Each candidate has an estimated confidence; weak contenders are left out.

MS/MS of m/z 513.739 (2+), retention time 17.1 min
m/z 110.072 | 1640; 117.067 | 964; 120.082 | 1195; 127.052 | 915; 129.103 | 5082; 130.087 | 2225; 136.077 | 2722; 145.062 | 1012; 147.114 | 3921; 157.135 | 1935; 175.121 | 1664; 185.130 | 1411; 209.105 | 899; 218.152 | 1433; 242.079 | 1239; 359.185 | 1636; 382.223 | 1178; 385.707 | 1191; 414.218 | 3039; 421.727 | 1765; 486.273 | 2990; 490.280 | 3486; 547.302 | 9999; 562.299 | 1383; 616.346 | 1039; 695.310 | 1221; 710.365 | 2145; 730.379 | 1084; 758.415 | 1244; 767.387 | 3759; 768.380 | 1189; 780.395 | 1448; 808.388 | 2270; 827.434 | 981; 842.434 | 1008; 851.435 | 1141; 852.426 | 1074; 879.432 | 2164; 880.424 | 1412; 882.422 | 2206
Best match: GSDGYGPAFR
P(correct): 0.99
Lower-ranked matches: n/a
Modified residues: none | Calculated mass: 1025.4567 Da | Explained intensity: 39% | Bonds covered: 6 of 9 | Source protein: S9 family peptidase (C3Y92_10725, A0A4P6HRK9) | Residues whose order the peaks leave open: G1-S2, P7-F9
Annotated peaks:
* 547.302 = y5
* 767.387 = y7
* 490.280 = y4
* 136.077 = Y immonium
* 882.422 = y8
* 710.365 = y6
* 175.121 = y1
* 242.079 = b3-18
* 120.082 = F immonium
* 145.062 = b2
* 117.067 = a2
* 127.052 = b2-18

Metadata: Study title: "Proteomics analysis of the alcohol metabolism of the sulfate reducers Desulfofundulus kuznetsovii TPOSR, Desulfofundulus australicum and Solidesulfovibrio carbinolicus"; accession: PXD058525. Conditions of this sample: material: cells; genotype: wild type; treatment: electron donor: ethanol; dose: 20 mM; medium: sulfate basal medium with cobalt and vitamin B12; time: mid-exponential phase. The digest was prepared with trypsin. The fragmentation method was HCD, and the measurements were made on Orbitrap Exploris 480.